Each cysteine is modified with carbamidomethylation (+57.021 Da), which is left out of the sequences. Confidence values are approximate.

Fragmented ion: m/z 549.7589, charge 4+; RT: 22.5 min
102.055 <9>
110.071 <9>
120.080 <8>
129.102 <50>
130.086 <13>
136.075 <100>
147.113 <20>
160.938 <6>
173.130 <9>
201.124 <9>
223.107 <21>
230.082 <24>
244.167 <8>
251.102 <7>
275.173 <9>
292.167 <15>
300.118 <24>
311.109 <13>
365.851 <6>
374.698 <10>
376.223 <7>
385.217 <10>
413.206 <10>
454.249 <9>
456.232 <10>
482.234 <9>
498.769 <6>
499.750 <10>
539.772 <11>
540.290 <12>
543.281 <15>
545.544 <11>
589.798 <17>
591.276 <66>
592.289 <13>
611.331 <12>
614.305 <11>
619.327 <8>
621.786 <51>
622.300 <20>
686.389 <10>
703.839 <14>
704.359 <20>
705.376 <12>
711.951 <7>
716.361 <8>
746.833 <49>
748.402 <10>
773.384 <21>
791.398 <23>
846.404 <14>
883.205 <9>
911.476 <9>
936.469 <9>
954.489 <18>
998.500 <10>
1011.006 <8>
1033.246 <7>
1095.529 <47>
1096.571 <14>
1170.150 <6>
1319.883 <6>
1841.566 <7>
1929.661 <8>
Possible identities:
#1 KYPSDISYM[+15.9949]PSYHAHQQK, secure, 99%
Calculated monoisotopic mass: 2195.0106 Da
Error: -1.9 ppm
Bonds covered: 13 of 17
From protein: Friend leukemia integration 1 transcription factor (FLI1, Q01543)
Position in protein: 380-397
Protein's organism: Homo sapiens
Measured neutral mass: 2195.006 Da
Order taken from the database: K1-Y2, P3-D5, H15-Q16
Matched peaks: imm. H at 110.071, y(1)-H2O at 129.102, y(1)-NH3 at 130.086, imm. Y at 136.075, y(1) at 147.113, internal IS-CO at 173.130, internal IS at 201.124, internal SY-CO at 223.107, internal SY at 251.102, y(2) at 275.173, b(2) at 292.167, internal PSD at 300.118, internal YM[+15.9949] at 311.109, y(9)^3+ at 365.851, y(6)^2+ at 374.698, internal PSDI at 413.206, y(7)^2+ at 456.232, y(8)^2+ at 499.750, y(4) at 540.290, b(5) at 591.276, y(5) at 611.331, y(10)^2+ at 621.786, b(6) at 704.359, y(12)^2+ at 746.833, b(7)-H2O at 773.384, b(7) at 791.398, y(9) at 1095.529

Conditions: The sample was sourced from Homo sapiens. Fragmentation used: HCD.